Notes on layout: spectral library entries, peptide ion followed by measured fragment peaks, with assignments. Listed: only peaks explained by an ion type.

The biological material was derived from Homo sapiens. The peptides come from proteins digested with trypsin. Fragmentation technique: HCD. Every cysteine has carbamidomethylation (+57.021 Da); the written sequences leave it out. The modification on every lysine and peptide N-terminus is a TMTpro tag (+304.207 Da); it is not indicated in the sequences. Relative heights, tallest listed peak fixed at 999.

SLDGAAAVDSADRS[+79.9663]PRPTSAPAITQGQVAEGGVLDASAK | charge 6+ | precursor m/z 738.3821
141.065 67 SA-H2O internal
159.076 170 SA internal
169.097 76 AP internal
171.112 60 AV internal
186.087 197 QG internal
187.071 65 AD internal
201.087 82 AE internal
214.118 72 AAA internal
229.118 131 LD internal
230.113 178 TQ internal
285.155 62 GQV internal
287.134 80 TQG internal
305.214 65 tag ion
315.129 68 DGAA internal
451.318 999 y_1+
522.356 701 y_2+
609.388 654 y_3+
620.356 105 b_3+
651.982 91 b_16+++
677.378 109 b_4+
680.425 235 y_4+
748.415 124 b_5+
770.703 188 b_20+++
777.440 63 y_5-H2O+
795.452 291 y_5+
801.904 360 b_14-H3PO4++
819.451 76 b_6+
826.734 665 b_22+++
850.892 101 b_14++
864.429 462 b_23+++
890.487 58 b_7+
891.495 62 b_7+ isotope
898.112 77 b_24+++
908.535 138 y_6+
940.798 59 b_25+++
959.805 68 b_26+++
977.469 62 b_16++
1002.491 143 b_27+++
1104.583 105 b_9+
1377.677 56 b_12+
How sure: probable

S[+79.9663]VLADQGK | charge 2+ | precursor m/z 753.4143
305.213 64 tag ion
451.319 45 y_1+
473.302 114 b_2-H3PO4+
491.313 16 y_2-NH3+
508.340 81 y_2+
586.386 65 b_3-H3PO4+
618.387 13 y_3-H2O+
619.371 37 y_3-NH3+
636.398 115 y_3+
656.368 13 a_3+
657.423 47 b_4-H3PO4+
684.362 23 b_3+
704.423 999 parent-H3PO4++
751.424 69 y_4+
772.450 116 b_5-H3PO4+
822.461 88 y_5+
870.425 27 b_5+
900.508 39 b_6-H3PO4+
918.516 12 y_6-NH3+
935.544 60 y_6+
957.532 18 b_7-H3PO4+
1034.612 34 y_7+
How sure: confident